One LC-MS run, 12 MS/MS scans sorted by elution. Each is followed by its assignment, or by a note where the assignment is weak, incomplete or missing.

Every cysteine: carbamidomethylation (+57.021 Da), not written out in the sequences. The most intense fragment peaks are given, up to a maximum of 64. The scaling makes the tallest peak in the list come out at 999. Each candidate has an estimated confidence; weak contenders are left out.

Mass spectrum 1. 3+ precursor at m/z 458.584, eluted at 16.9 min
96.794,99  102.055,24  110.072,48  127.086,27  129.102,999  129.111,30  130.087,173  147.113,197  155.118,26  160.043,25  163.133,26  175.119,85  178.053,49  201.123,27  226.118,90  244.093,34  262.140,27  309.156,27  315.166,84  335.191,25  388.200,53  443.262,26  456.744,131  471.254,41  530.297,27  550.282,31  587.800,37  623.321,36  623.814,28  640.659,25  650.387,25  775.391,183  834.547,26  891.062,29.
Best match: KADGVKPQTNSTK [near certain, 99%]
PTMs: none; Molecular formula: C57H100N18O21; Intensity explained: 69%; Backbone bonds with an ion: 8 of 12; Measured neutral mass: 1372.730 Da
Fragment annotation: 129.102 y1-H2O, 147.113 y1, 775.391 y7, 130.087 y1-NH3, 315.166 b3, 388.200 y7²⁺, 471.254 b5, 587.800 y11²⁺, 623.321 y12²⁺, 244.093 internal ADG, 550.282 y5, 530.297 y10²⁺, 443.262 a5, 335.191 y3

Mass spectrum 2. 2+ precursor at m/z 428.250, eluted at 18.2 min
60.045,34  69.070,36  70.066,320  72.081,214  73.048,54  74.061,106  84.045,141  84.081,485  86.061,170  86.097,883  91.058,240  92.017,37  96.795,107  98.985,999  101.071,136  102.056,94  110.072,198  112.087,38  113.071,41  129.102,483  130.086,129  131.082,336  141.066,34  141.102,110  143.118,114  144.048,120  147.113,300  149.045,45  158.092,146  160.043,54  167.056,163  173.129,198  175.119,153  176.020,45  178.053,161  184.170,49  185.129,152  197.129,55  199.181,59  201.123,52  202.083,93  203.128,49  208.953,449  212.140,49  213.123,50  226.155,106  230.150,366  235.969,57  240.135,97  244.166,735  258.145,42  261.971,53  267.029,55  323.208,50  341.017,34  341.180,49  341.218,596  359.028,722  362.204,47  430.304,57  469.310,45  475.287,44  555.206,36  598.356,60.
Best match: KEKEPPK [likely, 80%]; else other [long shot, 20%]
Measured neutral mass: 854.485 Da
Fragment annotation: 244.166 y2, 341.218 y3, 84.081 K-NH3 immonium, 129.102 y1-H2O, 230.150 a2, 70.066 P immonium, 147.113 y1, 84.045 E-H2O immonium, 130.086 y1-NH3, 226.155 y2-H2O, 240.135 b2-H2O, 102.056 E immonium, 598.356 y5, 323.208 y3-H2O, 258.145 b2

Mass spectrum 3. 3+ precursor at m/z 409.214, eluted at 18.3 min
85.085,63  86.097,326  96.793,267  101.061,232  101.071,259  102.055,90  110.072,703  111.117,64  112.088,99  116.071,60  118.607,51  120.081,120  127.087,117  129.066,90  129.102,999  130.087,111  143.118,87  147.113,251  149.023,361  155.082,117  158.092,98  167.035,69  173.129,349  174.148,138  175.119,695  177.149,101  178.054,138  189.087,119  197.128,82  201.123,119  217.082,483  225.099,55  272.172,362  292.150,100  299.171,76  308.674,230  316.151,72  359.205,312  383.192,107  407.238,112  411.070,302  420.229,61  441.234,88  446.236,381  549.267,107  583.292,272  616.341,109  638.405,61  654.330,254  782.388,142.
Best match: KSEVQAHSPSR [near certain, 99%]
PTMs: none; Molecular formula: C50H84N18O18; Intensity explained: 37%; Backbone bonds with an ion: 8 of 10; Measured neutral mass: 1224.620 Da
Fragment annotation: 110.072 H immonium, 175.119 y1, 446.236 y4, 359.205 y3, 583.292 y5, 101.071 Q immonium, 654.330 y6, 782.388 y7, 549.267 y10²⁺, 292.150 y5²⁺, 112.088 R-NH3 immonium, 158.092 y1-NH3, 102.055 E immonium, 441.234 y8²⁺, 299.171 internal VQA, 316.151 internal SEV

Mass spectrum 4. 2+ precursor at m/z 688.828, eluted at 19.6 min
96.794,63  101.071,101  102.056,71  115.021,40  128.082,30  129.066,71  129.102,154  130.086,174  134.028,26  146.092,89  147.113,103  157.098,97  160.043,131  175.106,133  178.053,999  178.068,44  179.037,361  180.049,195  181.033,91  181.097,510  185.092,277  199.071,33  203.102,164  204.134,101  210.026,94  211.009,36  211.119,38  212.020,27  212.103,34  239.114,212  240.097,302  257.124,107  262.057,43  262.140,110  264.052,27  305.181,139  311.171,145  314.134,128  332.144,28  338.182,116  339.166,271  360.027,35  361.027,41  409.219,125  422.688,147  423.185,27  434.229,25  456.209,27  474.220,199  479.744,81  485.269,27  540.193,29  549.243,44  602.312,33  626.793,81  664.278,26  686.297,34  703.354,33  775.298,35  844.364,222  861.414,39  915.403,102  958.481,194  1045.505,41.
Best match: TTESPSATKPDDK [near certain, 99%]
PTMs: none; Molecular formula: C56H93N15O25; Intensity explained: 26%; Backbone bonds with an ion: 8 of 12; Measured neutral mass: 1375.641 Da
Fragment annotation: 185.092 b2-H2O, 474.220 y4, 958.481 y9, 130.086 y1-NH3, 203.102 b2, 129.102 y1-H2O, 175.106 a2, 314.134 b3-H2O, 262.140 y2, 147.113 y1, 479.744 y9²⁺, 102.056 E immonium, 1045.505 y10, 703.354 y6, 602.312 y5, 332.144 b3, 485.269 internal PSATK, 456.209 y4-H2O

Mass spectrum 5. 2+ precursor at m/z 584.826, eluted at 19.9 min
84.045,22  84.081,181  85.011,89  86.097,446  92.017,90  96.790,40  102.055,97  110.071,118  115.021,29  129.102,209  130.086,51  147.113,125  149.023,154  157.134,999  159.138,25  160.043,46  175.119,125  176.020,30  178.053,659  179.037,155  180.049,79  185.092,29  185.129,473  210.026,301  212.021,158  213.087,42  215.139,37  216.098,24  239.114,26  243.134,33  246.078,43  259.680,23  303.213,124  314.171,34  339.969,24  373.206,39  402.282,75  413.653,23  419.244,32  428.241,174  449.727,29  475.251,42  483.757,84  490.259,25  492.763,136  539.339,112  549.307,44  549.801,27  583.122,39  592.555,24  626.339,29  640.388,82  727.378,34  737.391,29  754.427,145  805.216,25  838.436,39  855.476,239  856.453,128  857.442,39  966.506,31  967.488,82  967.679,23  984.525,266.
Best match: ALETNTHVRK [near certain, 99%]
PTMs: none; Molecular formula: C49H85N17O16; Intensity explained: 62%; Backbone bonds with an ion: 9 of 9; Measured neutral mass: 1167.637 Da
Fragment annotation: 157.134 a2, 185.129 b2, 86.097 L/I immonium, 984.525 y8, 855.476 y7, 129.102 y1-H2O, 84.081 K-NH3 immonium, 428.241 y7²⁺, 754.427 y6, 492.763 y8²⁺, 147.113 y1, 303.213 y2, 110.071 H immonium, 539.339 y4, 102.055 E immonium, 483.757 y8-H2O²⁺, 967.488 y8-NH3, 640.388 y5, 402.282 y3, 130.086 y1-NH3, 549.307 y9²⁺, 215.139 internal LE-CO, 314.171 b3, 243.134 internal LE, 966.506 y8-H2O, 239.114 internal TH, 216.098 internal TN, 84.045 E-H2O immonium

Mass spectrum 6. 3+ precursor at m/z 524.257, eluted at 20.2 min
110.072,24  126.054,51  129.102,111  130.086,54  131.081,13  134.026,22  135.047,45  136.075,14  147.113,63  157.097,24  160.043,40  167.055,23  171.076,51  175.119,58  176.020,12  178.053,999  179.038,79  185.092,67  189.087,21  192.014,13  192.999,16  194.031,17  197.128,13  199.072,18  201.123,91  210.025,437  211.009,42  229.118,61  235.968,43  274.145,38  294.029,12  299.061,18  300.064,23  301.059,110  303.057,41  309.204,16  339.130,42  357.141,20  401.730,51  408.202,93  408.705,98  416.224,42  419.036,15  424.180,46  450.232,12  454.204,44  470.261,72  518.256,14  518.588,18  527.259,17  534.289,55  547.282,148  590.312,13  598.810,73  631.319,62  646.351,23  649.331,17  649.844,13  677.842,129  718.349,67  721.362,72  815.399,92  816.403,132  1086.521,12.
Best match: ESGTEQHRVPSTSR [near certain, 99%]
PTMs: none; Molecular formula: C62H103N23O25; Intensity explained: 21%; Backbone bonds with an ion: 11 of 13; Measured neutral mass: 1569.749 Da
Fragment annotation: 547.282 y5, 677.842 y12²⁺, 598.810 y10²⁺, 470.261 y8²⁺, 721.362 y13²⁺, 175.119 y1, 534.289 y9²⁺, 401.730 y7²⁺, 454.204 b8-H2O²⁺, 274.145 y5²⁺, 110.072 H immonium, 646.351 y6, 189.087 a2, 357.141 b4-H2O, 199.072 b2-H2O, 518.588 parent-H2O³⁺ M+1, 649.331 y11²⁺, 518.256 parent-H2O³⁺, 450.232 y4

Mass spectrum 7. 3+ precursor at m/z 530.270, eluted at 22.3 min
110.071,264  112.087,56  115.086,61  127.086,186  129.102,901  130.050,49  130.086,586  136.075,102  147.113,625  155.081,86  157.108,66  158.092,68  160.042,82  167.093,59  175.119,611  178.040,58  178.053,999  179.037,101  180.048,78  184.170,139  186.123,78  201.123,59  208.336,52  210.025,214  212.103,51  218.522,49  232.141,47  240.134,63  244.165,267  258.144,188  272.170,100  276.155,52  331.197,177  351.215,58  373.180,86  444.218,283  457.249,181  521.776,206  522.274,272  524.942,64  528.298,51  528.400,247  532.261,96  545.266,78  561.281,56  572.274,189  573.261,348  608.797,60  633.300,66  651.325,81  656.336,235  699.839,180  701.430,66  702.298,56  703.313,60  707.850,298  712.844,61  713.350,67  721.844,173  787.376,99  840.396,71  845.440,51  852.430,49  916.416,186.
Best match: RSEAEEGEVRTPTK [near certain, 99%]
PTMs: none; Molecular formula: C64H109N21O26; Intensity explained: 37%; Backbone bonds with an ion: 7 of 13; Measured neutral mass: 1587.788 Da
Fragment annotation: 129.102 y1-H2O, 147.113 y1, 130.086 y1-NH3, 573.261 b5, 707.850 y13-H2O²⁺, 444.218 b4, 572.274 b10²⁺, 721.844 b13²⁺, 373.180 b3, 545.266 a5, 713.350 b13-H2O²⁺ M+1, 701.430 y6, 712.844 b13-H2O²⁺, 351.215 y6²⁺, 702.298 b6, 112.087 R-NH3 immonium

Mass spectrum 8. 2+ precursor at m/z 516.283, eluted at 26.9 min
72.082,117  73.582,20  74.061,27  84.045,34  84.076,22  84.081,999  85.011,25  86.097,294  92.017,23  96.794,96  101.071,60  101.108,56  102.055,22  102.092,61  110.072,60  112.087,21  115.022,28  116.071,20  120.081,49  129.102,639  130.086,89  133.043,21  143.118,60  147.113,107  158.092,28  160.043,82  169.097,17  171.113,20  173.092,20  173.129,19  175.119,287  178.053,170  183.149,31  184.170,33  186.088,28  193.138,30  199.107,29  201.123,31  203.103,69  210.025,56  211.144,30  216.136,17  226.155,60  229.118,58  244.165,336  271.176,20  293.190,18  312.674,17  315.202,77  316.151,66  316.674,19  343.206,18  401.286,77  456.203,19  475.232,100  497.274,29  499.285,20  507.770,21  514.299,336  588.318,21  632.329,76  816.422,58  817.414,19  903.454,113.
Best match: KSDLICAPK [near certain, 99%]
PTMs: only the fixed ones; Molecular formula: C44H78N12O14S; Intensity explained: 56%; Backbone bonds with an ion: 7 of 8; Measured neutral mass: 1030.551 Da
Fragment annotation: 84.081 K-NH3 immonium, 129.102 y1-H2O, 244.165 y2, 86.097 L/I immonium, 903.454 y8, 147.113 y1, 475.232 y4, 130.086 y1-NH3, 315.202 y3, 316.151 internal SDL, 226.155 y2-H2O, 816.422 y7, 101.108 a1, 199.107 b2-NH3, 588.318 y5, 507.770 parent-NH3²⁺, 133.043 C(cam) immonium, 216.136 b2

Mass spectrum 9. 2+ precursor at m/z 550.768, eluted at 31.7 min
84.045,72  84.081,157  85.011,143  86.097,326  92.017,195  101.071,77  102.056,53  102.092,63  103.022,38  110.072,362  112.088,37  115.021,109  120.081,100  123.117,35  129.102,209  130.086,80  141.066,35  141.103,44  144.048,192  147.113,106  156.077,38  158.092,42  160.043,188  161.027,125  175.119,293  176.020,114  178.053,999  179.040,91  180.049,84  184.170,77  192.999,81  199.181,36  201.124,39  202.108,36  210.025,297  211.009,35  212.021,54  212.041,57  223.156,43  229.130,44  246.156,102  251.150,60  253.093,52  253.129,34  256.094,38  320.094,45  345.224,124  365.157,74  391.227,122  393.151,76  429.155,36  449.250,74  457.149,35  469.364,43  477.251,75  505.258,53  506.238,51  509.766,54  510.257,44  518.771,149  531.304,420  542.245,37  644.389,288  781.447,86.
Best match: M(+15.99)GDHLWVAR [near certain, 99%]
PTMs: oxidation on M1; Molecular formula: C48H73N15O13S; Intensity explained: 38%; Backbone bonds with an ion: 7 of 8; Measured neutral mass: 1099.521 Da
Fragment annotation: 531.304 y4, 110.072 H immonium, 86.097 L/I immonium, 175.119 y1, 644.389 y5, 518.771 parent-CH4SO²⁺, 345.224 y3, 391.227 y6²⁺, 246.156 y2, 781.447 y6, 393.151 b4-CH4SO, 477.251 y8²⁺, 506.238 b5-CH4SO, 320.094 b3, 229.130 y2-NH3, 158.092 y1-NH3, 256.094 b3-CH4SO, 112.088 R-NH3 immonium, 429.155 a4, 457.149 b4, 141.066 b2-CH4SO

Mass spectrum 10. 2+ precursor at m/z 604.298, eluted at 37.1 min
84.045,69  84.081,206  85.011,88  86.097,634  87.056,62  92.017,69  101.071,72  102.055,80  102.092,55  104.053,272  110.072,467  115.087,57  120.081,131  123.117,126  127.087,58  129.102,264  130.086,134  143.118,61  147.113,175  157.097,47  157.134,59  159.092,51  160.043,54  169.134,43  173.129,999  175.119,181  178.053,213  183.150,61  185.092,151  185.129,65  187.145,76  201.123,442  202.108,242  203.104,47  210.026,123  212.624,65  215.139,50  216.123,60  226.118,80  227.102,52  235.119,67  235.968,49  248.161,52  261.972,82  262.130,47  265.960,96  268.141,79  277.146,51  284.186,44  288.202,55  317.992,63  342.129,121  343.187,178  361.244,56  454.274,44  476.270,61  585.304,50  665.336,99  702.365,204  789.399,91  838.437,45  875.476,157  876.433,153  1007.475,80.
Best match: SLMSSPEDLTK [near certain, 99%]
PTMs: none; Molecular formula: C50H86N12O20S; Intensity explained: 54%; Backbone bonds with an ion: 8 of 10; Measured neutral mass: 1206.581 Da
Fragment annotation: 173.129 a2, 86.097 L/I immonium, 201.123 b2, 104.053 M immonium, 129.102 y1-H2O, 84.081 K-NH3 immonium, 702.365 y6, 147.113 y1, 876.433 y8, 185.092 internal SP, 130.086 y1-NH3, 342.129 internal PED, 789.399 y7, 102.055 E immonium, 1007.475 y9, 187.145 internal LT-CO, 84.045 E-H2O immonium, 476.270 y4, 361.244 y3, 227.102 internal PE, 248.161 y2, 215.139 internal LT, 157.097 internal SP-CO

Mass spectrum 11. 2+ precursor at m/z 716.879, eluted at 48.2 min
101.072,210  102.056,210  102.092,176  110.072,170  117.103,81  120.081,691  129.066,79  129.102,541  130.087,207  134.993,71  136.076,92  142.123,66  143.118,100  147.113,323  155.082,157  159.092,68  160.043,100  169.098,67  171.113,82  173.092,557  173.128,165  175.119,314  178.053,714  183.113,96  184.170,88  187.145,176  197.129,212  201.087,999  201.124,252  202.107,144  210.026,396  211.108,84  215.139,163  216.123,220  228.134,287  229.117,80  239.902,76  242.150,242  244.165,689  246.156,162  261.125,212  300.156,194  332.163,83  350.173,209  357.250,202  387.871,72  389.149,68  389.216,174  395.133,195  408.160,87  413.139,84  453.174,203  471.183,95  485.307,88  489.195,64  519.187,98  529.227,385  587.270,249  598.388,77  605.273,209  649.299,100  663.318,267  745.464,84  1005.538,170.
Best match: AEVQMEFIQLPK [near certain, 99%]
PTMs: none; Molecular formula: C65H105N15O19S; Intensity explained: 42%; Backbone bonds with an ion: 9 of 11; Measured neutral mass: 1431.743 Da
Fragment annotation: 201.087 b2, 120.081 F immonium, 244.165 y2, 173.092 a2, 129.102 y1-H2O, 147.113 y1, 102.056 E immonium, 101.072 Q immonium, 130.087 y1-NH3, 357.250 y3, 300.156 b3, 389.216 internal FIQ, 1005.538 y8, 485.307 y4, 408.160 internal MEF, 745.464 y6, 598.388 y5, 389.149 internal QME

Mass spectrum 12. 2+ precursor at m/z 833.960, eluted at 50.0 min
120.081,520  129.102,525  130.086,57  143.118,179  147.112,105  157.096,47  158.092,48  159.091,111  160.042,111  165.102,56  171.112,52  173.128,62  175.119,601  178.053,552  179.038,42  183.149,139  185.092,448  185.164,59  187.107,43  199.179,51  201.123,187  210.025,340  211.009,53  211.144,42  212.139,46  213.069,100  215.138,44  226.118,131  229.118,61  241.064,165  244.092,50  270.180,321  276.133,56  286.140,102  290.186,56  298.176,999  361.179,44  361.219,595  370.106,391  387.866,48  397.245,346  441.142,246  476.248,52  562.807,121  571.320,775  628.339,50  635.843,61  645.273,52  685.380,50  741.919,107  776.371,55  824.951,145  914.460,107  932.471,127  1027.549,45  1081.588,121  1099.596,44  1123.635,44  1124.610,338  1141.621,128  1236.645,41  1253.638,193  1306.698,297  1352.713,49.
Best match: (+42.01)-AALVEPLGLERDVSR [near certain, 99%]
PTMs: acetylation on the N-terminus; Molecular formula: C72H123N21O24; Intensity explained: 56%; Backbone bonds with an ion: 7 of 14; Measured neutral mass: 1665.905 Da
Fragment annotation: 298.176 b3, 571.320 y10²⁺, 175.119 y1, 361.219 y3, 185.092 b2, 397.245 b4, 1124.610 y10-NH3, 270.180 a3, 1306.698 b12, 1253.638 y11-NH3, 201.123 internal VE-CO, 143.118 internal LG-CO, 824.951 parent-H2O²⁺, 183.149 internal PL-CO, 562.807 y10-NH3²⁺, 741.919 y13²⁺, 635.843 y11²⁺, 229.118 internal VE, 171.112 internal LG, 476.248 y4, 685.380 y12²⁺, 1352.713 y12-NH3, 158.092 y1-NH3, 157.096 a2, 1027.549 y9-NH3, 187.107 internal VS, 211.144 internal PL

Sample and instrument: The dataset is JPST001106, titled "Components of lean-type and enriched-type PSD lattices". Synaptic plasma membrane treated with octylglucoside; chloroform/methanol precipitation; MPEX PTS-soluble and insoluble fractions; reduction, alkylation, trypsin digestion; C18 cleanup; Easy nLC1000 with Q Exactive Plus; Mascot search against rat SwissProt. Experimental condition: organism: Rattus norvegicus. The sample was digested using trypsin. Fragmentation used: HCD.